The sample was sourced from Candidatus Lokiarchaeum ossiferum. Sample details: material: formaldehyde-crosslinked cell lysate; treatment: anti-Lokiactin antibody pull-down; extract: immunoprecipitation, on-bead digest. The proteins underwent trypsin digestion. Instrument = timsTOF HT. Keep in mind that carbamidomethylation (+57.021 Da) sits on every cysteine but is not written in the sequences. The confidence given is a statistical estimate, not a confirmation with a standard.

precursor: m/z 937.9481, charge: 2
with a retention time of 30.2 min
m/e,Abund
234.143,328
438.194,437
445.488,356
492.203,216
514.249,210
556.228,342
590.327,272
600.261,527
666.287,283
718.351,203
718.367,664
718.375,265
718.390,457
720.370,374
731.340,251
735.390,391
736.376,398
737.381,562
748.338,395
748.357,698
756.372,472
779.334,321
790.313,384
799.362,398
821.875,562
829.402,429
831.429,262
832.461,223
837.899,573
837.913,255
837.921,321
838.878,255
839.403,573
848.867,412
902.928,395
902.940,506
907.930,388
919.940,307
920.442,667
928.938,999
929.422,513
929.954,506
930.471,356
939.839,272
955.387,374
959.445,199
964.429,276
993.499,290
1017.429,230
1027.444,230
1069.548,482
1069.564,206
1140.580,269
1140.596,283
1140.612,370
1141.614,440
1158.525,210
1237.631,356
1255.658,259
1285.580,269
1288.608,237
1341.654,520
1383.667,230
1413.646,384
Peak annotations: 234.14 = y2 +SK, 718.38 = y6, 1069.56 = y9 +THL, 1140.60 = y10 +A, 1383.67 = y12 +EN, 756.37 = y13++ +Q, 837.91 = y14++ +Y, 492.20 = b4, 1285.58 = b11, 1413.65 = b12 +Q, 1237.63 = y11-NH3, 829.40 = y14-NH3++, 928.94 = precursor-H2O++, 929.42 = precursor-NH3++
Candidate: AEYQENATHLQQDLSK - very strong, 99%
PTMs: none | Calculated monoisotopic mass: 1873.8806 Da | Precursor error: +0.5 ppm | Bond coverage: 9 of 15 | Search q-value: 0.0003 | Protein: Transcription regulator TrmB N-terminal domain-containing protein (NEF87_001274, A0ABY6HQY6) | Organism: Candidatus Lokiarchaeum | Stretches of unproven order: A1-E2, E5-N6, T8-L10, D13-L14, S15-K16